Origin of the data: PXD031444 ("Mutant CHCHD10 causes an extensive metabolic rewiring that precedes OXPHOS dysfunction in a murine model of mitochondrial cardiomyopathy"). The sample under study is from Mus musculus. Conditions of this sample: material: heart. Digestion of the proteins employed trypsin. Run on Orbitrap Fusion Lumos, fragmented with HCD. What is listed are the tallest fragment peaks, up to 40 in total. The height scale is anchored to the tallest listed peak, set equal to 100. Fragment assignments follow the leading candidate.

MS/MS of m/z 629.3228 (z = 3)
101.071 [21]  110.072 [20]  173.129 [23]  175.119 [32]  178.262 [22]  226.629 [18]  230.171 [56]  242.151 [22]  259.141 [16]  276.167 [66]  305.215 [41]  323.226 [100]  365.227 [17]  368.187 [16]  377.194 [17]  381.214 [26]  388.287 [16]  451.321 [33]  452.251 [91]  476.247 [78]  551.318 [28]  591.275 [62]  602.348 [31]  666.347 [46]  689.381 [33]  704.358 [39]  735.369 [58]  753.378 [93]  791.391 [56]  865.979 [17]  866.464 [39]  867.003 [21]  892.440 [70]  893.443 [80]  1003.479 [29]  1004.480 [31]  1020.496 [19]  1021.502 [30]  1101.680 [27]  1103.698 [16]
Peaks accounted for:
- y1 +R, 175.119
- y2 +T, 276.167
- y4 +AE, 476.247
- y5 +D, 591.275
- y6 +L, 704.358
- y7 +S, 791.391
- y8 +T, 892.440
- y9 +Q, 1020.496
- b1 +(tmtpro)-M(ox), 452.251
- b2 +V, 551.318
- b3 +D, 666.347
- b4 +S, 753.378
- b5 +L, 866.464
- y2-NH3, 259.141
- y9-NH3, 1003.479
- b3-CH4SO, 602.348
- b4-CH4SO, 689.381
- b4-H2O, 735.369
- LQ internal, 242.151
- immonium Q, 101.071
- tag ion, 305.215
- y9-NH3 13C, 1004.480
Leading candidate: (tmtpro)-M(ox)VDSLQTSLDAETR
Match probability: 99%
Formula: C71[13C]7H133N19[15N]2O30S | Calculated monoisotopic mass: 1884.9423 Da | Error: +2.2 ppm | Neutral mass: 1884.947 Da | Order not shown by the fragments: A11-E12